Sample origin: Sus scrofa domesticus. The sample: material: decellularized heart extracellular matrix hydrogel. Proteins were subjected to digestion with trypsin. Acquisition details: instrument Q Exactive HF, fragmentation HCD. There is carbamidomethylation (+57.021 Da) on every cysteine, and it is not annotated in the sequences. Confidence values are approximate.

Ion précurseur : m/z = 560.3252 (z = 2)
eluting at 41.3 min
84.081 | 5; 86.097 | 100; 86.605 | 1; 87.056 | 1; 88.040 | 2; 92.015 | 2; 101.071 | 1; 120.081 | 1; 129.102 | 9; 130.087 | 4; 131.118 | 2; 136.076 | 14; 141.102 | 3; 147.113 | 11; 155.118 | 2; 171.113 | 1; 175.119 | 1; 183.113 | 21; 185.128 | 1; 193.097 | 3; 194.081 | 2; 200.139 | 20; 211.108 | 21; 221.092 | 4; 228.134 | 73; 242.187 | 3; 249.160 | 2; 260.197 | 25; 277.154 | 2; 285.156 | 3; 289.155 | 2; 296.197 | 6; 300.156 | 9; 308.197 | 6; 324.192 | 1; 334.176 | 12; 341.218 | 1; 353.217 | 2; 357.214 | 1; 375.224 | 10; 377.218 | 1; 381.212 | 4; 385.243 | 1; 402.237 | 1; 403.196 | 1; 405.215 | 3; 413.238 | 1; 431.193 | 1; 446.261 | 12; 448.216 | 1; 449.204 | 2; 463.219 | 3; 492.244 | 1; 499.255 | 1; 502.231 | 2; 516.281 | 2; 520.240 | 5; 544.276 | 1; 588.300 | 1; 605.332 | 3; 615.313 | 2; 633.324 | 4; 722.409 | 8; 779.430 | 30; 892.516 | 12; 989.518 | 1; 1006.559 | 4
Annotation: 147.11 (y1 +K) | 260.20 (y2 +L) | 375.22 (y3 +D) | 446.26 (y4 +A) | 722.41 (y6 +YL) | 779.43 (y7 +G) | 892.52 (y8 +I) | 1006.56 (y9 +N) | 228.13 (b2 +LN) | 341.22 (b3 +I) | 129.10 (y1-H2O) | 130.09 (y1-NH3) | 242.19 (y2-H2O) | 357.21 (y3-H2O) | 211.11 (b2-NH3) | 324.19 (b3-NH3) | 381.21 (b4-NH3) | 544.28 (b5-NH3) | 200.14 (a2) | 171.11 (internal IG) | 185.13 (internal LA) | 193.10 (internal GY-CO) | 221.09 (internal GY) | 249.16 (internal YL-CO) | 277.15 (internal YL) | 285.16 (internal NIG) | 300.16 (internal LAD) | 334.18 (internal IGY) | 405.22 (internal GYLA) | 413.24 (internal LADL) | 448.22 (internal NIGY) | 463.22 (internal YLAD) | 84.08 (imm K-NH3) | 86.10 (imm L/I) | 87.06 (imm N) | 88.04 (imm D) | 136.08 (imm Y)
Candidate: LNIGYLADLK (confidence 99%)
Calculated mass: 1118.6336 Da; Precursor mass error: +2.0 ppm; Matched intensity: 83%; Precursor neutral mass: 1118.636 Da; Order not fixed by the main ion series: Y5-L6